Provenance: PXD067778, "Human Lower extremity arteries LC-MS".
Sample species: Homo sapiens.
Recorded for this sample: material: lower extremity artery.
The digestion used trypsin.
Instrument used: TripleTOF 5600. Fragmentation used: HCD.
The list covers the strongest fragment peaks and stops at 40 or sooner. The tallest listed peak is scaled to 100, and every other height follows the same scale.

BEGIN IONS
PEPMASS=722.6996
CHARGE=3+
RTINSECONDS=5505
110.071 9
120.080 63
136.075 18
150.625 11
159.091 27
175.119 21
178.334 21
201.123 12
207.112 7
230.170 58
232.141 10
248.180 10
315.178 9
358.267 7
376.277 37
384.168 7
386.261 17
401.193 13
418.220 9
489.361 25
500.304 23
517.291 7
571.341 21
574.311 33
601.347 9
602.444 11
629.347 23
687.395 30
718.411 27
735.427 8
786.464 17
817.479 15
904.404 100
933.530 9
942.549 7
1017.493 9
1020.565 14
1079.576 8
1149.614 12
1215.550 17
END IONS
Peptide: [TMT6plex]-GVNEC[Carbamidomethyl]DIESFVLGVWGR (prob. 99%)
Theoretical neutral mass: 2165.0778 Da | Matched intensity: 66% | Bond coverage: 14 of 16 | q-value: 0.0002 | Species: Homo sapiens
Labelled peaks: 120.080 is imm(F), 159.091 is imm(W), 175.119 is y1, 230.170 is whole tag, 232.141 is y2, 358.267 is a2, 386.261 is b2, 401.193 is y3-NH3, 418.220 is y3, 500.304 is b3, 517.291 is y4, 574.311 is y5, 629.347 is b4, 687.395 is y6, 786.464 is y7, 904.404 is b6, 933.530 is y8, 1017.493 is b7, 1020.565 is y9, 1149.614 is y10, 1215.550 is b9-H2O